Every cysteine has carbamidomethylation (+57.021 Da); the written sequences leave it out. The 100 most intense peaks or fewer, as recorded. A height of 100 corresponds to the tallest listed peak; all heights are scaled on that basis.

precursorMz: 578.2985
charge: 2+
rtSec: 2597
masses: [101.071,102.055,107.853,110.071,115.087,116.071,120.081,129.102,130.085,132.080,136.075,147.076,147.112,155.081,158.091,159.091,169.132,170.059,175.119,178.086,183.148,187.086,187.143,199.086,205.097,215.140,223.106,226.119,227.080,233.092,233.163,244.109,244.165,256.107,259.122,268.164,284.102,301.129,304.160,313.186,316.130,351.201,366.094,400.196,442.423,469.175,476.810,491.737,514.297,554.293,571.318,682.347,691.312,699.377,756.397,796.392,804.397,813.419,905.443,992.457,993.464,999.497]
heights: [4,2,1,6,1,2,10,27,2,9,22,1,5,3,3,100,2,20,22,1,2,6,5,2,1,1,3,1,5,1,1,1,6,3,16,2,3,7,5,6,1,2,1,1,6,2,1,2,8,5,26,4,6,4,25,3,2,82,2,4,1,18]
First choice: GVWGGQGPIER
Confidence in the match: high, 99%
PTMs: none | Chemical formula: C51H78N16O15 | Bond coverage: 8 of 10 | Cleavage: one end was not made by the enzyme
Labelled peaks: 175.119 is y1 | 304.160 is y2 | 514.297 is y4 | 571.318 is y5 | 699.377 is y6 | 756.397 is y7 | 813.419 is y8 | 999.497 is y9 | 400.196 is b4 | 158.091 is y1-NH3 | 554.293 is y5-NH3 | 682.347 is y6-NH3 | 796.392 is y8-NH3 | 491.737 is y9-NH3^2 | 129.102 is a2 | 155.081 is internal-GP | 244.109 is internal-WG | 268.164 is internal-GPI | 301.129 is internal-WGG | 101.071 is immonium Q | 102.055 is immonium E | 159.091 is immonium W

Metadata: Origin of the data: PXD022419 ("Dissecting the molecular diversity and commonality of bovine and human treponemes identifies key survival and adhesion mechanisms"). Conditions of this sample: material: cell pellet. The peptides come from proteins digested with trypsin. Note that the instrument was Q Exactive.